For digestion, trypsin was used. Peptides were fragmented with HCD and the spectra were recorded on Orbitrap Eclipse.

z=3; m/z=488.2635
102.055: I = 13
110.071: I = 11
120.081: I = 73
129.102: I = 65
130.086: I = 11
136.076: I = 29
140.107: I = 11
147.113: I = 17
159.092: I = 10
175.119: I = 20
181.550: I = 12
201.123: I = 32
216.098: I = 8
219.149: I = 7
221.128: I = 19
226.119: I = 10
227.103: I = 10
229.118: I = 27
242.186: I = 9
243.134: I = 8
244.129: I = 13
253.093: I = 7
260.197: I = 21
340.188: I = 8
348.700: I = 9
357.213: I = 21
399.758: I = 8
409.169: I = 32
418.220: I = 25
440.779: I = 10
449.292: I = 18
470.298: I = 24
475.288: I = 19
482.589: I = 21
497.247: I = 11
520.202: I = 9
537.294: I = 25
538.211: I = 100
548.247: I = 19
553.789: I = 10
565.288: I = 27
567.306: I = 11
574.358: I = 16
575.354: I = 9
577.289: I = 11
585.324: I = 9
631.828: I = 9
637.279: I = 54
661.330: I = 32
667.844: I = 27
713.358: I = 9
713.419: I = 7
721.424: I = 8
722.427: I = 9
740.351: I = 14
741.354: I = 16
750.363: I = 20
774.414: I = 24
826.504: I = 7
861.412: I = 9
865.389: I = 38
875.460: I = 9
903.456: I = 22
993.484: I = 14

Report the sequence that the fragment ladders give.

For precursor m/z 488.2635 and charge 3+: neutral mass 1461.769 Da.

Reading from the C-terminal end, the y series starts at water plus a proton (19.018):
y1 175.119: +156.101 = R
y3 409.169: +234.050 = a gap consistent with M(+15.99) + S
y4 538.211: +129.042 = E
y5 637.279: +99.068 = V
y6 750.363: +113.084 = L/I
y7 865.389: +115.026 = D
y8 993.484: +128.095 = K
How far from the last y ion to MH+? 469.29 = a stretch that the mass alone does not identify

Start at 1.007 (a proton) and follow the b series from the N-terminus:
b2 244.129: +243.122 = a gap consistent with D + K, or R + S
b3 357.213: +113.084 = L/I
b4 470.298: +113.085 = L/I
b6 713.419: +243.121 = a gap consistent with D + K, or R + S
b7 826.504: +113.085 = L/I

That gives {243.122}LLKDLVE{234.050}R; these steps do not settle the rest. Leu and Ile weigh the same, so both are written L.

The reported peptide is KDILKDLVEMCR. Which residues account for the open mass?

The gap of 243.122 is KD, calculated 243.122.
The gap of 234.050 is MC, calculated 234.050.
Total: 1461.768 Da calculated, 1461.769 Da from the precursor.

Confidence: high
Identified fragments:
- 102.055: immonium E
- 175.119: y1
- 226.119: b2-H2O
- 227.103: b2-NH3
- 244.129: b2
- 340.188: b3-NH3
- 348.700: b6-NH3²⁺
- 357.213: b3
- 409.169: y3
- 470.298: b4
- 482.589: parent-NH3³⁺
- 497.247: y8²⁺
- 520.202: y4-H2O
- 538.211: y4
- 553.789: y9²⁺
- 637.279: y5
- 667.844: y11²⁺
- 713.419: b6
- 750.363: y6
- 826.504: b7
- 865.389: y7
- 993.484: y8